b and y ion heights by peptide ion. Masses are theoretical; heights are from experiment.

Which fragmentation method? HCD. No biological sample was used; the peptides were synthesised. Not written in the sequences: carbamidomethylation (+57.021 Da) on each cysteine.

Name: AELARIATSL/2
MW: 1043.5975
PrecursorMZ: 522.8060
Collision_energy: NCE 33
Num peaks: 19
132.102 330 y1
201.087 594 b2
219.134 549 y2
271.158 13 b5 2+
314.171 64 b3
320.182 57 y3
327.700 15 b6 2+
363.219 14 b7 2+
385.208 14 b4
504.303 6 y5
541.309 188 b5
654.393 130 b6
660.404 120 y6
725.430 362 b7
731.441 573 y7
826.478 410 b8
844.525 999 y8
913.510 226 b9
973.568 55 y9

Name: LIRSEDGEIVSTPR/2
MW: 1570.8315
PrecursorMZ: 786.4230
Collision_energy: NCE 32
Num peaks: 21
175.119 108 y1
227.175 72 b2
272.172 211 y2
373.219 29 y3
383.277 152 b3
450.725 27 b8 2+
460.251 87 y4
559.320 91 y5
599.351 67 b5
672.404 150 y6
673.339 80 y12 2+
714.378 999 b6
729.881 35 y13 2+
858.468 981 y8
900.442 223 b8
973.495 152 y9
1013.526 173 b9
1102.537 37 y10
1112.595 103 b10
1189.570 270 y11
1300.674 148 b12

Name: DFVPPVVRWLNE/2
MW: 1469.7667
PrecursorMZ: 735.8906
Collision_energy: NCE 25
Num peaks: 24
148.060 1 y1
262.103 12 y2
263.103 116 b2
362.171 40 b3
375.187 1 y3
458.256 1 y7 2+
459.224 6 b4
506.782 17 y8 2+
555.309 999 y9 2+
561.267 1 y4
604.843 19 y10 2+
605.343 9 b10 2+
655.345 3 b6
662.364 2 b11 2+
717.368 11 y5
754.413 3 b7
816.436 12 y6
910.515 1 b8
915.505 4 y7
1012.557 44 y8
1096.594 2 b9
1109.610 187 y9
1208.679 4 y10
1209.678 11 b10

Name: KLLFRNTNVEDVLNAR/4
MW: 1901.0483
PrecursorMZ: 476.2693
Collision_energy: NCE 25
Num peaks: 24
175.119 26 y1
180.603 10 y3 2+
237.145 107 y4 2+
242.186 5 b2
246.156 64 y2
286.679 37 y5 2+
329.863 5 b8 3+
344.193 9 y6 2+
360.199 559 y3
386.745 5 b6 2+
405.900 16 b10 3+
408.714 5 y7 2+
437.269 11 b7 2+
444.242 16 b11 3+
473.283 594 y4
494.290 194 b8 2+
543.825 389 b9 2+
572.352 70 y5
608.346 123 b10 2+
665.859 999 b11 2+
687.378 194 y6
715.394 414 b12 2+
771.936 17 b13 2+
816.421 22 y7

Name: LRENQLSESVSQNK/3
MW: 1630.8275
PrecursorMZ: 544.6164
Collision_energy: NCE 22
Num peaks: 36
147.113 27 y1
238.627 6 y4 2+
257.143 13 b4 2+
261.156 92 y2
270.192 26 b2
288.161 40 y5 2+
321.172 461 b5 2+
331.677 85 y6 2+
377.714 421 b6 2+
389.214 106 y3
396.198 69 y7 2+
399.235 27 b3
421.230 388 b7 2+
439.714 164 y8 2+
476.246 999 y4
485.751 182 b8 2+
496.256 69 y9 2+
513.278 58 b4
529.267 261 b9 2+
575.315 397 y5
578.801 54 b10 2+
622.318 63 b11 2+
641.337 815 b5
662.347 836 y6
681.828 5 y12 2+
686.347 13 b12 2+
743.368 21 b13 2+
754.421 395 b6
759.879 8 y13 2+
791.389 529 y7
841.453 144 b7
878.421 970 y8
970.495 107 b8
991.505 65 y9
1057.527 58 b9
1156.596 10 b10

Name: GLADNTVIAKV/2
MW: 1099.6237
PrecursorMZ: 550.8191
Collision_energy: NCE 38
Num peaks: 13
118.086 35 y1
171.113 999 b2
242.150 136 b3
246.181 640 y2
317.218 501 y3
430.302 435 y4
471.220 12 b5
529.371 148 y5
572.267 49 b6
630.419 89 y6
744.461 117 y7
859.488 160 y8
930.525 231 y9

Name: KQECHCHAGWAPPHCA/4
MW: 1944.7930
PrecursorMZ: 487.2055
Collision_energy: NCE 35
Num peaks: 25
250.086 242 y2
257.161 30 b2
291.129 470 y5 2+
326.647 22 y6 2+
327.466 18 b7 3+
342.150 17 b5 2+
351.145 14 b8 3+
370.152 39 b9 3+
386.203 26 b3
387.145 373 y3
422.165 9 b6 2+
432.178 111 b10 3+
455.857 54 b11 3+
484.197 482 y4
490.695 185 b7 2+
526.213 147 b8 2+
554.724 428 b9 2+
581.250 999 y5
647.764 200 b10 2+
652.287 82 y6
683.282 218 b11 2+
683.293 218 b5
843.324 17 b6
980.383 23 b7
1108.441 12 b9

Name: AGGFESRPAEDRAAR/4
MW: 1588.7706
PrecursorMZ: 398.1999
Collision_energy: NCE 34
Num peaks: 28
129.066 114 b2
175.119 114 y1
186.087 17 b3
237.151 319 y4 2+
246.156 19 y2
294.664 562 y5 2+
295.823 11 y8 3+
317.193 103 y3
347.856 7 y9 3+
359.186 12 y6 2+
376.867 230 y10 3+
394.704 18 y7 2+
419.881 95 y11 3+
443.230 285 y8 2+
468.904 77 y12 3+
473.294 18 y4
487.911 330 y13 3+
506.918 999 y14 3+
521.281 5 y9 2+
564.797 15 y10 2+
588.321 6 y5
629.318 19 y11 2+
637.300 8 b12 2+
672.818 18 b13 2+
702.853 7 y12 2+
717.364 7 y6
802.384 7 b8
885.454 8 y8